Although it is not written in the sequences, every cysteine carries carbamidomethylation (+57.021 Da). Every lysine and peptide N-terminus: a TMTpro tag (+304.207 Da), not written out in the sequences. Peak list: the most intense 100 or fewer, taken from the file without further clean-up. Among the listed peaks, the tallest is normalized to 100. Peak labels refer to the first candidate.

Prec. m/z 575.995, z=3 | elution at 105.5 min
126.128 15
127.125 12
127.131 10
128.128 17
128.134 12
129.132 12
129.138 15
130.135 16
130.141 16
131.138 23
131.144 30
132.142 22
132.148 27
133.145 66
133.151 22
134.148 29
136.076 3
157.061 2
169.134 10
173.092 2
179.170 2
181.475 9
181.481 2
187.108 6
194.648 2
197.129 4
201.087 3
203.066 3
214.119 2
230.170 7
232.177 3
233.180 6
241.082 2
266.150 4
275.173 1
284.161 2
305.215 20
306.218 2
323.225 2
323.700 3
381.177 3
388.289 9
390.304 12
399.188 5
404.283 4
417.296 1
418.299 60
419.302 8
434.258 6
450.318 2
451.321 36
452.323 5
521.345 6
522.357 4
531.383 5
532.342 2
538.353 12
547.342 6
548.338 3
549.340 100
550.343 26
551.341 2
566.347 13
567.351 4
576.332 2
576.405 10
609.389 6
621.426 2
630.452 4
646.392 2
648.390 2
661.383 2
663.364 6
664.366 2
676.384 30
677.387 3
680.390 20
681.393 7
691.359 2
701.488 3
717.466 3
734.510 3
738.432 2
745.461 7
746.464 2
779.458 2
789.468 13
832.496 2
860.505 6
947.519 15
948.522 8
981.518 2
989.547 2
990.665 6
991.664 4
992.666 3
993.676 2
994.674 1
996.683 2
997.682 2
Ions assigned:
451.321,y1 +K
566.347,y2 +D
680.390,y3 +N
779.458,y4 +V
981.518,y6 +SD
418.299,b1 +L
549.340,b2 +M
646.392,b3 +P
745.461,b4 +V
832.496,b5 +S
947.519,b6 +D
548.338,y2-18
663.364,y3-17
390.304,a1
521.345,a2
717.466,a4
169.134,int(PV-28)
187.108,int(VS)
197.129,int(PV)
203.066,int(SD)
214.119,int(VN)
266.150,int(PVS-18)
284.161,int(PVS)
399.188,int(PVSD)
305.215,tag ion
126.128,tag reporter
127.125,tag reporter
127.131,tag reporter
128.128,tag reporter
128.134,tag reporter
129.132,tag reporter
129.138,tag reporter
130.135,tag reporter
130.141,tag reporter
131.138,tag reporter
131.144,tag reporter
132.142,tag reporter
132.148,tag reporter
133.145,tag reporter
133.151,tag reporter
134.148,tag reporter
306.218,tag ion 13C
419.302,b1 13C
452.323,y1 13C
550.343,b2 13C
551.341,b2 13C2
567.351,y2 13C
664.366,y3-17 13C
681.393,y3 13C
746.464,b4 13C
948.522,b6 13C
Assignment: LMPVSDVNDK
How sure: 0.99
Modified residues: only the fixed ones | Chemical formula: C63[13C]14H130N14[15N]4O23S | Calculated monoisotopic mass: 1724.9628 Da | Share of listed intensity explained: 78% | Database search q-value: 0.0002 | Protein: Amidophosphoribosyltransferase (Ppat, Q8CIH9) | Position in protein: 211-220 | Taxon: Mus musculus | Stretches of unproven order: none

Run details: The study's record names Homo sapiens and Mus musculus. Recorded for this sample: run type: fraction series; material: hippocampus; tmt channels: wild type and Crbn knockout mice (4 each); fraction: 10. Protein digestion was performed with trypsin. Fragmentation by HCD; spectra measured on Orbitrap Eclipse.